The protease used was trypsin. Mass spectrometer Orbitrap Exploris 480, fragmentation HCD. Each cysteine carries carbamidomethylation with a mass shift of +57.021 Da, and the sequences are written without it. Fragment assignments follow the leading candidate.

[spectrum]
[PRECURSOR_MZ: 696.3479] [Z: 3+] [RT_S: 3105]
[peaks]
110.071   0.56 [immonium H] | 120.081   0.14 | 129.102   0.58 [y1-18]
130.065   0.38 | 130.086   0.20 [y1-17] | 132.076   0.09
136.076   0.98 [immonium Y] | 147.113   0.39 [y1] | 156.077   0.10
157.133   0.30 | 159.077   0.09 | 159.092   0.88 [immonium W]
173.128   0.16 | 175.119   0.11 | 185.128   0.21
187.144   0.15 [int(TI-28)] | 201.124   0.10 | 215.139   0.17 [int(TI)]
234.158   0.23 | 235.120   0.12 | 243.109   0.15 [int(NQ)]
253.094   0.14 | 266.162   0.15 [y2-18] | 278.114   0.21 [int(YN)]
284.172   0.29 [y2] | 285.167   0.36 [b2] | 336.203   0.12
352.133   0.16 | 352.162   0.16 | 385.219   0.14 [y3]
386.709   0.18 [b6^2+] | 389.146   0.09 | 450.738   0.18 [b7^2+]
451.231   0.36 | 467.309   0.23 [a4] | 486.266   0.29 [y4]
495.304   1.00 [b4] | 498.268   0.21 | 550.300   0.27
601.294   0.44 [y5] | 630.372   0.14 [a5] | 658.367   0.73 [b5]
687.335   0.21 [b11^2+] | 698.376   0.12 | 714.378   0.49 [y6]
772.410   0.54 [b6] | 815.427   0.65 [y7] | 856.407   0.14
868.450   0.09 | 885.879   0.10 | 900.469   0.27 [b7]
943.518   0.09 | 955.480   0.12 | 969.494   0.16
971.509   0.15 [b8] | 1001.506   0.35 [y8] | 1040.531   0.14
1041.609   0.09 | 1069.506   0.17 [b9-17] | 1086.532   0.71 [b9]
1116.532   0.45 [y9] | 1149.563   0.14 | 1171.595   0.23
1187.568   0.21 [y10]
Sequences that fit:
1. RQPIYNQADWTIDTTHK (0.99)
Mods: none; Formula: C92H139N27O29; Theoretical neutral mass: 2086.0232 Da; Mass error: -0.6 ppm; Explained intensity: 72%; Bonds covered: 14 of 16; Observed mass: 2086.022 Da